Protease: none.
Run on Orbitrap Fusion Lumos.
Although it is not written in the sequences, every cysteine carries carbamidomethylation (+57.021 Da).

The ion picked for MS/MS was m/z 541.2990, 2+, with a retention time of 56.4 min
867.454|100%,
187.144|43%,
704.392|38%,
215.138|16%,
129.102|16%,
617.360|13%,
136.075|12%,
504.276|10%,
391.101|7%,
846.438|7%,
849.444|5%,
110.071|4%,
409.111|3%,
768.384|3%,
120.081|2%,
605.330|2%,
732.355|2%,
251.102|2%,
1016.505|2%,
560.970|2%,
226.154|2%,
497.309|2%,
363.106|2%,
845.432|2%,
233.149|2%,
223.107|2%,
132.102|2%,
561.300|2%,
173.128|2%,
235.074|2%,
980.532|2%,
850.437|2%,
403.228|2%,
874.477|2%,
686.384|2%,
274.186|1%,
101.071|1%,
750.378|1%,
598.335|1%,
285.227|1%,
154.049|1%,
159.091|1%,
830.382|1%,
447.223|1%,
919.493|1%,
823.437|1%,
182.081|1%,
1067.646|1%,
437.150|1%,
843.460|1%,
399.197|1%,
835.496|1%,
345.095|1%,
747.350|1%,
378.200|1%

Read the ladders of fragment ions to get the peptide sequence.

With m/z 541.2990 and charge 2+, the precursor has a neutral mass of 1080.583 Da.

The y-ion series, read from the C-terminus, with a start of 19.018 (water plus a proton):
y2 274.186: +255.168 = maybe R + V; order not shown
y3 403.228: +129.042 = E
y4 504.276: +101.048 = T
y5 617.360: +113.084 = L/I
y6 704.392: +87.032 = S
y7 867.454: +163.062 = Y
y8 980.532: +113.078 = L/I
What remains between the final y ion and the whole peptide (MH+)? 101.06 = T

b series, N-terminal residue first, counted from a proton (1.007):
b2 215.138: +214.131 = maybe L/I + T; order not shown
b3 378.200: +163.062 = Y

Combined: TLYSLTE(255.168 Da). These steps give only the mass of each gap. Leu and Ile weigh the same, so both are written L.

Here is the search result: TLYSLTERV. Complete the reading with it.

RV weighs 255.170, for the gap of 255.168.
Calculated mass 1080.582 Da; observed 1080.583 Da.

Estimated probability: 0.99
Assigned peaks:
m/z 867.454: y7
m/z 187.144: a2
m/z 704.392: y6
m/z 215.138: b2
m/z 617.360: y5
m/z 136.075: imm. Y
m/z 504.276: y4
m/z 849.444: y7-18
m/z 251.102: YS internal
m/z 223.107: YS-28 internal
m/z 980.532: y8
m/z 403.228: y3
m/z 686.384: y6-18
m/z 274.186: y2
m/z 447.223: b4-18
m/z 378.200: b3